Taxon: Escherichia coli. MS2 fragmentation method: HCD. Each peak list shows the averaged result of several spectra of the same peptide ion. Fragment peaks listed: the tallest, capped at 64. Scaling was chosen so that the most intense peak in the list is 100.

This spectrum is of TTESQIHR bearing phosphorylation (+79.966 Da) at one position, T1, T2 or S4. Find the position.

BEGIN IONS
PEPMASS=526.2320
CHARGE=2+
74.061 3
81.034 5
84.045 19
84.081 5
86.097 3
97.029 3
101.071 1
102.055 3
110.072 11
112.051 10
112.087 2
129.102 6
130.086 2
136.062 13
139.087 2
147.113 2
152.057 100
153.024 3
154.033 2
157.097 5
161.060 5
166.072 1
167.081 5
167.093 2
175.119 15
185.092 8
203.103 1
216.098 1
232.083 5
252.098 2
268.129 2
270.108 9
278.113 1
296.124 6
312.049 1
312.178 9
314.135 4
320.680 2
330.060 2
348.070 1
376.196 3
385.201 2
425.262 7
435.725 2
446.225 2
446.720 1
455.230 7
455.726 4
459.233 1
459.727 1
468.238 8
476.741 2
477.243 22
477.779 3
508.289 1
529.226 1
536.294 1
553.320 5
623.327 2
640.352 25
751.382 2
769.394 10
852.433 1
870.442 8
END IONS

Evidence: y7(2+) at 435.725 and y7 at 870.442. Fits T1. Does not fit T2. T1 accounts for y5 at 640.352, y6 at 769.394 and y7 at 870.442, which S4 cannot do. The site is T1, and the peptide is written T(+79.97)TESQIHR.

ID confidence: 0.95
Annotation: 175.12 -> y1 | 312.18 -> y2 | 425.26 -> y3 | 553.32 -> y4 | 640.35 -> y5 | 320.68 -> y5(2+) | 769.39 -> y6 | 385.20 -> y6(2+) | 870.44 -> y7 | 435.73 -> y7(2+) | 536.29 -> y4-NH3 | 623.33 -> y5-NH3 | 751.38 -> y6-H2O | 376.20 -> y6-H2O(2+) | 852.43 -> y7-H2O | 185.09 -> b2-H3PO4 | 314.14 -> b3-H3PO4 | 529.23 -> b5-H3PO4 | 477.24 -> precursor-H3PO4(2+) | 74.06 -> imm(T) | 84.05 -> imm(E-H2O) | 86.10 -> imm(L/I) | 101.07 -> imm(Q) | 102.06 -> imm(E) | 110.07 -> imm(H) | 112.09 -> imm(R-NH3)